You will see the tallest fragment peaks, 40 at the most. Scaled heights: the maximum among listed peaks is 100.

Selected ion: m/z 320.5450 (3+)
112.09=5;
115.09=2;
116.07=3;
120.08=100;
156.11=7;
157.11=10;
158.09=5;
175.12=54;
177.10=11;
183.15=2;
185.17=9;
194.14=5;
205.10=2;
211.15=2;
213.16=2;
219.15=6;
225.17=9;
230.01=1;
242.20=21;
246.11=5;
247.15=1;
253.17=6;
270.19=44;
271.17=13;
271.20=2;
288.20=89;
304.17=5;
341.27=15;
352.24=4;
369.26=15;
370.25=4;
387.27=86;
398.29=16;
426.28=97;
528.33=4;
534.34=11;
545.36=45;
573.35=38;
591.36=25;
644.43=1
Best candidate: RLVGFVIR
Probability correct: 80%
Other candidates: RLVGFVLR (20%)
Neutral mass: 958.613 Da
Fragment matches for the first candidate: 112.09 (imm(R-NH3)) | 120.08 (imm(F)) | 157.11 (y1-H2O) | 158.09 (y1-NH3) | 175.12 (y1) | 177.10 (GF-CO internal) | 185.17 (LV-CO internal) | 194.14 (y3++) | 205.10 (GF internal) | 213.16 (LV internal) | 219.15 (FV-CO internal) | 242.20 (a2) | 247.15 (FV internal) | 253.17 (b2-NH3) | 270.19 (b2) | 271.17 (y2-NH3) | 288.20 (y2) | 304.17 (VGF internal) | 341.27 (a3) | 352.24 (b3-NH3) | 369.26 (b3) | 387.27 (y3) | 398.29 (a4) | 426.28 (b4) | 534.34 (y4) | 545.36 (a5) | 573.35 (b5) | 591.36 (y5)

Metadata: The sample is from Homo sapiens. The proteins were cleaved with trypsin. These are HCD spectra.